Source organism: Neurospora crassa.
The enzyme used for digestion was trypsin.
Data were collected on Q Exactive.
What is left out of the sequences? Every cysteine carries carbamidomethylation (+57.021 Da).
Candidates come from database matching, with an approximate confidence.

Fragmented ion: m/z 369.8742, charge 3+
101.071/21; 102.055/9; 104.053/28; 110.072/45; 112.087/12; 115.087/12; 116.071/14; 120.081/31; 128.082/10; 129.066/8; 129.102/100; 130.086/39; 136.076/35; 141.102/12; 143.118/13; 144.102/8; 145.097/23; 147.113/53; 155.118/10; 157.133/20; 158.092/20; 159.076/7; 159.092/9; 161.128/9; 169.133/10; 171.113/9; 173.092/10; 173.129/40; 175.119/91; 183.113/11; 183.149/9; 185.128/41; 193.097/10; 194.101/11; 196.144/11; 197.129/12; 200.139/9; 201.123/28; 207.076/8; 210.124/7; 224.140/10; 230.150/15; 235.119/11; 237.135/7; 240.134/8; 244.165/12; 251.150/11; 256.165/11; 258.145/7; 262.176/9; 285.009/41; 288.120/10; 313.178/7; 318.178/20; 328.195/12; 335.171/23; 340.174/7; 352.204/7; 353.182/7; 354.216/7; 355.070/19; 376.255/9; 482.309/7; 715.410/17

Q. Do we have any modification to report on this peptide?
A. No, none.

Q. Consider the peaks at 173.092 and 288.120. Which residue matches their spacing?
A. It works out to 115.028, which fits aspartate (D) (residue mass 115.027).

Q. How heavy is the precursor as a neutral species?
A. Neutral mass = 3 × (m/z − 1.00728) = 1106.601 Da.

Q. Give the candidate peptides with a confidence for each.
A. TADLMTVTKK (confidence 0.99)

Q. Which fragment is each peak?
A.
mz,ion
104.053,imm. M
129.102,y1-18
130.086,y1-17
145.097,a2
147.113,y1
173.092,b2
288.120,b3
376.255,y3

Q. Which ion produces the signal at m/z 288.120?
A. The ion at m/z 288.120 is b3, corresponding to the first 3 residues (TAD), charge 1+.